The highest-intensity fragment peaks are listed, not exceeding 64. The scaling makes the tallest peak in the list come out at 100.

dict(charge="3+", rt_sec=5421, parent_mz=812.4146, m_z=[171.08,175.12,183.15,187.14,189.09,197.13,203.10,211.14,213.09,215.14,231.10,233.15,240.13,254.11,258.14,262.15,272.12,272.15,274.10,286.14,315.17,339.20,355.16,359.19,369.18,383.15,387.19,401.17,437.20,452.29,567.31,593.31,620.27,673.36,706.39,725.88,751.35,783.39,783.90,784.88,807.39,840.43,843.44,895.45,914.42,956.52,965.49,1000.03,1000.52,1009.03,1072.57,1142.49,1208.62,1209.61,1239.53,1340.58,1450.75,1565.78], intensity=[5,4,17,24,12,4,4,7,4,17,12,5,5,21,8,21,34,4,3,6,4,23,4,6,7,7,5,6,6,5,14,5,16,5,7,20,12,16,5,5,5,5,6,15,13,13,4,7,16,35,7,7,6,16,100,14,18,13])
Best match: STTEPIQLN(+0.98)NKHDLHLRPGTY (95%)
Mods: deamidation on N9 | Molecular formula: C106H167N31O35 | Calculated monoisotopic mass: 2434.2241 Da | Matched intensity: 43% | Observed mass: 2434.222 Da | Residues whose order the peaks leave open: S1-T2, T3-E4, P5-L8, N10-K11, H12-D13, P18-Y21
What each peak is:
- 437.20: y4
- 593.31: y5
- 706.39: y6
- 843.44: y7
- 956.52: y8
- 1208.62: y10
- 1450.75: y12
- 725.88: y12++
- 1565.78: y13
- 783.39: y13++
- 1009.03: y17++
- 189.09: b2
- 1000.03: b17++
- 895.45: y15-NH3++
- 1000.52: y17-NH3++
- 171.08: b2-H2O
- 272.12: b3-H2O
- 401.17: b4-H2O
- 1209.61: b11-H2O
- 339.20: internal PIQ
- 452.29: internal PIQL
- 567.31: internal PIQLN(+0.98)

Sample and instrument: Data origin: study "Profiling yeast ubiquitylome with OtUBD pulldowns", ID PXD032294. The sample material stems from Saccharomyces cerevisiae. Sample conditions: material: whole cell lysate, affinity pulldown eluate; medium: YPD; time: mid-exponential phase. The proteins had been digested by trypsin. Acquisition instrument: Q Exactive.